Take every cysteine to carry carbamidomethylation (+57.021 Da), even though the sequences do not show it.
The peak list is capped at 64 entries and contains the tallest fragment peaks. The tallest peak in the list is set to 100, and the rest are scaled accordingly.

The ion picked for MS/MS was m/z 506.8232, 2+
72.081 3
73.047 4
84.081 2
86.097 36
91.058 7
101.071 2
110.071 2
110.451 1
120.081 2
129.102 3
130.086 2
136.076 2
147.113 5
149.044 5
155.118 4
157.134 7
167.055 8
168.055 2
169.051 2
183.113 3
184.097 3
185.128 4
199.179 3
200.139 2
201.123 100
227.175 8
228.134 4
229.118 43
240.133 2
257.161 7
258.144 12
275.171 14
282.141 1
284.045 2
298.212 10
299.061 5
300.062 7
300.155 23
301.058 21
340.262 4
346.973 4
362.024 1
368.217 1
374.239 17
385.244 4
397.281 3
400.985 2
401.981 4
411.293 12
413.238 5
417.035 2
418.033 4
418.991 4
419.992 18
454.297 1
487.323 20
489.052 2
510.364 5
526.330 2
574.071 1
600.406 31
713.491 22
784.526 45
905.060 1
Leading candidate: N[Deamidated]LALILVQK, high, 99%
Modifications: deamidation on N1 | Elemental formula: C47H85N11O13 | Mass error: -1.0 ppm | Matched intensity: 77% | Cleavages seen: 7 of 8 | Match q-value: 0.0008 | Stretches of unproven order: N1-L2
Fragment assignments: 147.113 -> y1 | 275.171 -> y2 | 374.239 -> y3 | 487.323 -> y4 | 600.406 -> y5 | 713.491 -> y6 | 784.526 -> y7 | 229.118 -> b2 | 300.155 -> b3 | 413.238 -> b4 | 129.102 -> y1-H2O | 130.086 -> y1-NH3 | 257.161 -> y2-H2O | 258.144 -> y2-NH3 | 282.141 -> b3-H2O | 201.123 -> a2 | 385.244 -> a4 | 157.134 -> int. LA-CO | 185.128 -> int. LA | 199.179 -> int. LI-CO | 200.139 -> int. VQ-CO | 227.175 -> int. LI | 228.134 -> int. VQ | 298.212 -> int. LAL | 340.262 -> int. LIL | 411.293 -> int. LALI | 72.081 -> immonium V | 84.081 -> immonium K-NH3 | 86.097 -> immonium L/I | 101.071 -> immonium Q

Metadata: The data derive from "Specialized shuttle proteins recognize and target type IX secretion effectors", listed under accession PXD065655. Sample: Flavobacterium johnsoniae. Sample details: strain: CJ1827 (streptomycin-resistant derivative of ATCC 17061); material: cell lysate; medium: Casitone Yeast Extract (CYE); extract: anti-GFP co-immunoprecipitation after DSSO cross-linking. Protease: trypsin. The experiment used Q Exactive Plus as its mass spectrometer. Multiply charged fragments may be listed at their singly charged m/z, since the data were charge-deconvoluted.